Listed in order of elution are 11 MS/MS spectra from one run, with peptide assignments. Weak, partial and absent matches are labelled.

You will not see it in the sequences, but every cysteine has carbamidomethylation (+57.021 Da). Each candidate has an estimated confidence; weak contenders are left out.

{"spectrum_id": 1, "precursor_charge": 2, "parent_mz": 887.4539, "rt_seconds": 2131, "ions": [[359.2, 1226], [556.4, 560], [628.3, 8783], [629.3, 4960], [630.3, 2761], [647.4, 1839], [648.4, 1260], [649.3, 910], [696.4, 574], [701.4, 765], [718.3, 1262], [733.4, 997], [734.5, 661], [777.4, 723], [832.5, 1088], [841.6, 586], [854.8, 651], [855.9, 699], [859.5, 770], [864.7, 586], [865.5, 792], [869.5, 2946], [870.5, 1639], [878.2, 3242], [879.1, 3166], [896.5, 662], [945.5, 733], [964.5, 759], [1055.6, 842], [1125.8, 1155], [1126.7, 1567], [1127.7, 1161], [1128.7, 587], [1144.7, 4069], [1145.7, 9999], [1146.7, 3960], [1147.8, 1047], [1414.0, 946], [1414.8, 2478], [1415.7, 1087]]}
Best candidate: MARPGDTVLLAPGCASR isolated at M+2
Conf.: favoured
Lower-ranked matches: none
Fragment matches:
m/z 647.4: y6
m/z 718.3: y7
m/z 1144.7: y11
m/z 1414.0: y14
m/z 359.2: b3
m/z 628.3: b6
m/z 1125.8: b11
m/z 1126.7: y11-H2O
m/z 1127.7: y11-H2O+i

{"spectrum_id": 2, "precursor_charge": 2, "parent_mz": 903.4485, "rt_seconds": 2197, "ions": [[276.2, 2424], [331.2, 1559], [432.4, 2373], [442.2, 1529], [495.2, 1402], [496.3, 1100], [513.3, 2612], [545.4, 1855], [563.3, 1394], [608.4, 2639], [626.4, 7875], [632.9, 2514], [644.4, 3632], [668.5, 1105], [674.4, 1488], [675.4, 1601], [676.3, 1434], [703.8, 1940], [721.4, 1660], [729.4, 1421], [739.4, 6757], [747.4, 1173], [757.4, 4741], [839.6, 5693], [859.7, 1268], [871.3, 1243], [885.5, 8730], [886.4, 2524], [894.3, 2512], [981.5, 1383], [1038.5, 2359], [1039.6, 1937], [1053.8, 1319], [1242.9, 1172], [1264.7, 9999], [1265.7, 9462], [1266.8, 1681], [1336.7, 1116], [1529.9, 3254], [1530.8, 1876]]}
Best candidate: AVLDAAPEGPAHLGDDTR isolated at M+1
Conf.: probable
Lower-ranked matches: none
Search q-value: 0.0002
Fragment matches:
m/z 276.2: y2
m/z 563.3: y5
m/z 981.5: y9
m/z 1038.5: y10
m/z 1264.7: y12
m/z 632.9: y12(2+)
m/z 668.5: y13(2+)
m/z 703.8: y14(2+)
m/z 1242.9: b13
m/z 1529.9: b16
m/z 545.4: y5-H2O
m/z 442.2: a5
m/z 513.3: a6
m/z 739.4: a8
m/z 894.3: prec-H2O(2+)
m/z 1039.6: y10+i
m/z 1265.7: y12+i
m/z 1530.8: b16+i

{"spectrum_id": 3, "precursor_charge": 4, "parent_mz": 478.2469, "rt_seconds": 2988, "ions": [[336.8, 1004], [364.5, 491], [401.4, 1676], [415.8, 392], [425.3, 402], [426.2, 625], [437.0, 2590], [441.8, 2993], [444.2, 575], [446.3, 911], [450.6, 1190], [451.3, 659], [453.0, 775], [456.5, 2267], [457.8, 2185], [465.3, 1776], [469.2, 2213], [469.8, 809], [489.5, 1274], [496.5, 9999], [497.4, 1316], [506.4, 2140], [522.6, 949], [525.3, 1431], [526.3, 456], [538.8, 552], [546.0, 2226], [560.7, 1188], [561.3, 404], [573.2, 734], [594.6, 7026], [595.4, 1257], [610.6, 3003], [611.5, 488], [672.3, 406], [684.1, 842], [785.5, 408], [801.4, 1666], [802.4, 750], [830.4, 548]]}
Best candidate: GATDVVM[Oxidation]EVSSHALALHR isolated at M+1
Conf.: secure
Lower-ranked matches: none
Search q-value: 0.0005
Fragment matches:
m/z 425.3: y3
m/z 453.0: y8(2+)
m/z 546.0: y10(2+)
m/z 610.6: y11(2+)
m/z 684.1: y12(2+)
m/z 456.5: y12(3+)
m/z 489.5: y13(3+)
m/z 522.6: y14(3+)
m/z 594.6: y16(3+)
m/z 444.2: b5
m/z 426.2: b5-H2O
m/z 525.3: b6-H2O
m/z 672.3: b7-H2O
m/z 801.4: b8-H2O
m/z 496.5: y9(2+) or y4
m/z 526.3: b6-H2O+i
m/z 802.4: b8-H2O+i

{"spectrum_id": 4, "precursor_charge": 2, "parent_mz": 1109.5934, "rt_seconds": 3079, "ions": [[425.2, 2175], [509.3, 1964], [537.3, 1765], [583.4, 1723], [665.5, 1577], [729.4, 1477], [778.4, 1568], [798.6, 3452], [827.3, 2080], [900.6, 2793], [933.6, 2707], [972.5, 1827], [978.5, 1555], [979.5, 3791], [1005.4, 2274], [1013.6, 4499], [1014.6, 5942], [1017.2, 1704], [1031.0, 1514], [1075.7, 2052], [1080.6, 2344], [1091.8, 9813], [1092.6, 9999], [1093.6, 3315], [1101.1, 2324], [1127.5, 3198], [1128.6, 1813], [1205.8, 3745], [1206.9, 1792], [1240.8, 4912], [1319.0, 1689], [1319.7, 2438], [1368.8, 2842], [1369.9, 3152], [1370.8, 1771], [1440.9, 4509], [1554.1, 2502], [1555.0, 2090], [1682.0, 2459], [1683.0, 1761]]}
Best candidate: GLTQHQLAELLN[Deamidated]TSQSAIHR
Conf.: favoured
Lower-ranked matches: GLTQHQLAELLNTSQ[Deamidated]SAIHR - outside chance
Fragment matches (best match):
m/z 583.4: y5
m/z 798.6: y7
m/z 1014.6: y9
m/z 1127.5: y10
m/z 1240.8: y11
m/z 1369.9: y12
m/z 1440.9: y13
m/z 1554.1: y14
m/z 1682.0: y15
m/z 537.3: b5
m/z 665.5: b6
m/z 978.5: b9
m/z 1091.8: b10
m/z 1319.7: b12
m/z 509.3: a5
m/z 1128.6: y10+i
m/z 1370.8: y12+i
m/z 1555.0: y14+i
m/z 1683.0: y15+i

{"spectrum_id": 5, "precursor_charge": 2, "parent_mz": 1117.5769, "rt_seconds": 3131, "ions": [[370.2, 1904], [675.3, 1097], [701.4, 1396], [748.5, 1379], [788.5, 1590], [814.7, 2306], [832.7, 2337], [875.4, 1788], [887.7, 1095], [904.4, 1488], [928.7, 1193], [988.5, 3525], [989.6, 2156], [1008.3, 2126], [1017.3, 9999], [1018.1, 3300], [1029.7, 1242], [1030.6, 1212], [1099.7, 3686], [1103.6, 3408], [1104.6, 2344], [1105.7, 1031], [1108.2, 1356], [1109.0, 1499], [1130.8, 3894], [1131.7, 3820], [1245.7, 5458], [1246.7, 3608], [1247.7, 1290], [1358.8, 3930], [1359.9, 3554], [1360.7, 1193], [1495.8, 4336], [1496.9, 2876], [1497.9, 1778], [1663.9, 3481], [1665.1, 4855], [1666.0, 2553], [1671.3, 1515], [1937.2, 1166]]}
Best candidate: SLPSANPAHLDTTNLHELFR isolated at M+1
Conf.: secure
Lower-ranked matches: none
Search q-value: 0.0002
Fragment matches:
m/z 701.4: y5
m/z 814.7: y6
m/z 928.7: y7
m/z 1029.7: y8
m/z 1130.8: y9
m/z 1245.7: y10
m/z 1358.8: y11
m/z 1495.8: y12
m/z 748.5: y12(2+)
m/z 1663.9: y14
m/z 832.7: y14(2+)
m/z 1017.3: y18(2+)
m/z 875.4: b9
m/z 988.5: b10
m/z 1103.6: b11
m/z 1008.3: y18-H2O(2+)
m/z 1108.2: prec-H2O(2+)
m/z 1109.0: prec-NH3(2+)
m/z 989.6: b10+i
m/z 1104.6: b11+i
m/z 1246.7: y10+i
m/z 1359.9: y11+i
m/z 1496.9: y12+i

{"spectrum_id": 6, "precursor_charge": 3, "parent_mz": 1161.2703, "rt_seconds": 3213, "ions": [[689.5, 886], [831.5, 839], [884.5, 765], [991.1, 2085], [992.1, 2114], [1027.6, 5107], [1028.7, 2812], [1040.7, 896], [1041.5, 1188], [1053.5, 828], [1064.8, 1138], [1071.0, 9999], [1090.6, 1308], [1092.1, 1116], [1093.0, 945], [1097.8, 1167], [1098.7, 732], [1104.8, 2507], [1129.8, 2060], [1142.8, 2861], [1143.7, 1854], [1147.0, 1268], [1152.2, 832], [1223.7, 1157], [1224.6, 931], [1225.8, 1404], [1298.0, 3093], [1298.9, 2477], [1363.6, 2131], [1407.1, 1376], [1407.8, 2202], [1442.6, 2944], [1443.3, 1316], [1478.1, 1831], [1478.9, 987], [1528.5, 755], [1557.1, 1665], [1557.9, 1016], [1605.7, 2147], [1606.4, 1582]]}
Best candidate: VATPGTAASMGSSAIVVGRPITQADDPVAAYHTIR isolated at M+1
Conf.: favoured
Lower-ranked matches: VATPGTAASMGSSAIVVGRPITQ[Deamidated]ADDPVAAYHTIR - outside chance
Fragment matches (best match):
m/z 689.5: y5
m/z 831.5: y7
m/z 1027.6: y9
m/z 1142.8: y10
m/z 884.5: y16(2+)
m/z 991.1: y18(2+)
m/z 1040.7: y19(2+)
m/z 1147.0: y21(2+)
m/z 1225.8: y23(2+)
m/z 1298.0: y25(2+)
m/z 1363.6: y26(2+)
m/z 1407.1: y27(2+)
m/z 1442.6: y28(2+)
m/z 1528.5: y30(2+)
m/z 1557.1: y31(2+)
m/z 1605.7: y32(2+)
m/z 1071.0: y32(3+)
m/z 1090.6: y20(2+) or a13
m/z 1478.1: y29(2+) or b31(2+)
m/z 1028.7: y9+i
m/z 1143.7: y10+i

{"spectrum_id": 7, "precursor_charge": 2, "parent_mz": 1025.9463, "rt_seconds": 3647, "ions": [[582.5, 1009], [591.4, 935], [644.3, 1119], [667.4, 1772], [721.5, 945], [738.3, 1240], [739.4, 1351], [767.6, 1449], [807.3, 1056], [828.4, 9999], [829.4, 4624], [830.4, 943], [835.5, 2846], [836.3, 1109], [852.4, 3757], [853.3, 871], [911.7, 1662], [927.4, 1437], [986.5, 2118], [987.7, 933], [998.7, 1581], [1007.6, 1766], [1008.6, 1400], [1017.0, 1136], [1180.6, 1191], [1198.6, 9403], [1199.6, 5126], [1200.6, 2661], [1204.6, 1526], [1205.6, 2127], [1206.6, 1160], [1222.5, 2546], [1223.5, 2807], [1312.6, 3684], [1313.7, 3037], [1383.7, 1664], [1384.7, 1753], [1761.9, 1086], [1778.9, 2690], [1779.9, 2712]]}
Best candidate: MFCDIANPDGTPSWADPR isolated at M+1
Conf.: probable
Lower-ranked matches: none
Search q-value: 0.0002
Fragment matches:
m/z 644.3: y5
m/z 828.4: y7
m/z 986.5: y9
m/z 1198.6: y11
m/z 1312.6: y12
m/z 1383.7: y13
m/z 667.4: b5
m/z 738.3: b6
m/z 852.4: b7
m/z 1222.5: b11
m/z 1180.6: y11-H2O
m/z 835.5: b7-NH3
m/z 1204.6: b11-H2O
m/z 1205.6: b11-NH3
m/z 829.4: y7+i
m/z 836.3: b7-NH3+i
m/z 853.3: b7+i
m/z 1199.6: y11+i
m/z 1206.6: b11-NH3+i
m/z 1313.7: y12+i
m/z 1384.7: y13+i

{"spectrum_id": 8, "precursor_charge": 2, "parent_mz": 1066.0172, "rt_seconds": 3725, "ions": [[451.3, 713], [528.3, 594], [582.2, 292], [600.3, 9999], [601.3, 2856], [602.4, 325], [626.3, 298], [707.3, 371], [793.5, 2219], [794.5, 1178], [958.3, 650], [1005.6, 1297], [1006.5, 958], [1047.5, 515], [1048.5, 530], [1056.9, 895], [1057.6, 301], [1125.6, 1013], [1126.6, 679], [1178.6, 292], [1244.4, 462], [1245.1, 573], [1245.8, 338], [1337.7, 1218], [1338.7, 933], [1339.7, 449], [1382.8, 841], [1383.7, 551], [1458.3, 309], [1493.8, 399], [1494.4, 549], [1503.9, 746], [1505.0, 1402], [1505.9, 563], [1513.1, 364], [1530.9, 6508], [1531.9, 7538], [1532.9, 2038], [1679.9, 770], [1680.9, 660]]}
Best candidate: SGRPSDPWLEPDINDYLR isolated at M+1
Conf.: uncertain
Lower-ranked matches: none
Fragment matches:
m/z 451.3: y3
m/z 793.5: y6
m/z 1005.6: y8
m/z 1530.9: y12
m/z 600.3: b6
m/z 1125.6: b10
m/z 1337.7: b12
m/z 1679.9: b15
m/z 582.2: b6-H2O
m/z 1056.9: prec-H2O(2+)
m/z 601.3: b6+i
m/z 794.5: y6+i
m/z 1006.5: y8+i
m/z 1126.6: b10+i
m/z 1338.7: b12+i
m/z 1531.9: y12+i
m/z 1680.9: b15+i

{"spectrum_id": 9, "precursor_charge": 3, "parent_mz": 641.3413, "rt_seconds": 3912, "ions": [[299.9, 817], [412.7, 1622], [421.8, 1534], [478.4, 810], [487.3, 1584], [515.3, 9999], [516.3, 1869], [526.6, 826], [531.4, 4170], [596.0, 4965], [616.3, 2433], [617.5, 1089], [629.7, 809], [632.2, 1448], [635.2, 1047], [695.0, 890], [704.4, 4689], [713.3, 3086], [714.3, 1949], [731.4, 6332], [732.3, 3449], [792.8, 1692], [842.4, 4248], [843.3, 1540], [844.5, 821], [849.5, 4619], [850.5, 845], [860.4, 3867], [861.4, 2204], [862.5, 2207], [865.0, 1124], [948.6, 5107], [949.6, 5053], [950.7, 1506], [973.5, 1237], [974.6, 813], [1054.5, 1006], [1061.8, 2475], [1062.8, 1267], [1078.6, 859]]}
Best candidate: DVLTHLGLVIEDTPDGAR isolated at M+1
Conf.: probable
Lower-ranked matches: none
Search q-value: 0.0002
Fragment matches:
m/z 515.3: y5
m/z 616.3: y6
m/z 731.4: y7
m/z 860.4: y8
m/z 973.5: y9
m/z 487.3: y9(2+)
m/z 849.5: b8
m/z 948.6: b9
m/z 1061.8: b10
m/z 531.4: b10(2+)
m/z 596.0: b11(2+)
m/z 704.4: b13(2+)
m/z 713.3: y7-H2O
m/z 842.4: y8-H2O
m/z 478.4: y9-H2O(2+)
m/z 695.0: b13-H2O(2+)
m/z 865.0: b17-H2O(2+)
m/z 635.2: prec-H2O(3+)
m/z 516.3: y5+i
m/z 617.5: y6+i
m/z 732.3: y7+i
m/z 843.3: y8-H2O+i
m/z 850.5: b8+i
m/z 861.4: y8+i
m/z 974.6: y9+i
m/z 1062.8: b10+i

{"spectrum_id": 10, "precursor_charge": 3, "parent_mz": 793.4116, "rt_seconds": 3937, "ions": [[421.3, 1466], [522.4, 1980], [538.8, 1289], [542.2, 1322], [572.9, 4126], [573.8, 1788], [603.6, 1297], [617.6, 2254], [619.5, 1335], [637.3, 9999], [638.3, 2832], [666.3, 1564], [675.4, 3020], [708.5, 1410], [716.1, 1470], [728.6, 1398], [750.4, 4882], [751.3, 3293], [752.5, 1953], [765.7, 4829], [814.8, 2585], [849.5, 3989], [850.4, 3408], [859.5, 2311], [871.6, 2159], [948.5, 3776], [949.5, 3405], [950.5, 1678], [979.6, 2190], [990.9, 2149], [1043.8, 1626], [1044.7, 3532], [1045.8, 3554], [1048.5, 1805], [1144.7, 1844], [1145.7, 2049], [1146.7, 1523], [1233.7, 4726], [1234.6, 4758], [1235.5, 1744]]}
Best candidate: IAESLAEHAPDVPVVVLDTMDR isolated at M+1
Conf.: probable
Lower-ranked matches: none
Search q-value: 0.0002
Fragment matches:
m/z 421.3: y3
m/z 522.4: y4
m/z 637.3: y5
m/z 750.4: y6
m/z 849.5: y7
m/z 948.5: y8
m/z 1144.7: y10
m/z 572.9: y10(2+)
m/z 728.6: y13(2+)
m/z 1233.7: b12
m/z 617.6: b12(2+)
m/z 666.3: b13(2+)
m/z 814.8: b16(2+)
m/z 1044.7: b20(2+)
m/z 638.3: y5+i

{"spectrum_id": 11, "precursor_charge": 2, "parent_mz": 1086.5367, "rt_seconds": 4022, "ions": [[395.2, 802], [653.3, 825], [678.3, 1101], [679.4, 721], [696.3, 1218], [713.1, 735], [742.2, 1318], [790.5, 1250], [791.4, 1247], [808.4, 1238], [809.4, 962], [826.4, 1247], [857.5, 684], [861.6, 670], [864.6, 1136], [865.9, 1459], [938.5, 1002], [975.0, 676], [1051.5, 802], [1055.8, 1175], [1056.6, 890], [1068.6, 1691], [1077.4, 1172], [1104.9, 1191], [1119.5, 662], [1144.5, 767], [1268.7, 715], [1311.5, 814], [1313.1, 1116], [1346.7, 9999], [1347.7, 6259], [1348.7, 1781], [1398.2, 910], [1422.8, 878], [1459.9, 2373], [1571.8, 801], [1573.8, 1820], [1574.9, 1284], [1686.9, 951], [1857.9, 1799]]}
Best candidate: AGLN[Deamidated]EINLPEMQAGSSIMPAK
Conf.: favoured
Lower-ranked matches: AGLNEIN[Deamidated]LPEMQAGSSIMPAK - outside chance
Fragment matches (best match):
m/z 790.5: y8
m/z 861.6: y9
m/z 1346.7: y13
m/z 1459.9: y14
m/z 1573.8: y15
m/z 1686.9: y16
m/z 826.4: b8
m/z 1857.9: b18
m/z 696.3: b7-NH3
m/z 808.4: b8-H2O
m/z 1422.8: b14-NH3
m/z 1077.4: prec-H2O(2+)
m/z 1347.7: y13+i
m/z 1574.9: y15+i

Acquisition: The analysed material came from Cutibacterium granulosum DSM 20700. Digestion of the proteins employed trypsin. Mass spectrometer: Orbitrap Fusion Lumos. Fragmentation method: CID. The fragment scans are low resolution (about ±0.5 m/z).